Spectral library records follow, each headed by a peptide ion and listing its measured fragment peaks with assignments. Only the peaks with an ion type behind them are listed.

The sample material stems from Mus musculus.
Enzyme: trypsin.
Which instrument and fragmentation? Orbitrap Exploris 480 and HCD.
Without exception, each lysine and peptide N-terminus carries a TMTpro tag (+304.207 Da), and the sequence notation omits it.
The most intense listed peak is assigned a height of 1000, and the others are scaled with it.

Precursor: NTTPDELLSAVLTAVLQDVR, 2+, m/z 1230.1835
1) 175.118  248 (y1)
2) 213.086  51 (internal-PD)
3) 257.160  56 (y2-17)
4) 274.186  1000 (y2)
5) 305.214  124 (whole tag)
6) 342.128  51 (internal-PDE)
7) 389.213  50 (y3)
8) 419.256  392 (b1)
9) 455.211  56 (internal-PDEL)
10) 492.307  110 (a2)
11) 517.271  48 (y4)
12) 520.303  276 (b2)
13) 593.356  162 (a3)
14) 603.341  130 (b3-18)
15) 621.350  570 (b3)
16) 630.354  65 (y5)
17) 729.423  55 (y6)
18) 800.461  77 (y7)
19) 833.430  151 (b5)
20) 901.506  106 (y8)
21) 962.472  197 (b6)
22) 1014.591  140 (y9)
23) 1075.553  140 (b7)
24) 1113.659  91 (y10)
25) 1184.695  77 (y11)
26) 1185.700  80 (y11 M+1)
27) 1188.642  116 (b8)
28) 1221.675  82 (precursor-17^2+)
29) 1271.729  166 (y12)
30) 1272.729  213 (y12 M+1)
31) 1346.709  57 (b10)
32) 1347.714  64 (b10 M+1)
33) 1384.813  99 (y13)
34) 1445.777  75 (b11)
35) 1497.897  115 (y14)
36) 1498.901  161 (y14 M+1)
37) 1626.935  150 (y15)
38) 1839.014  203 (y17)
Chance of being right: 0.99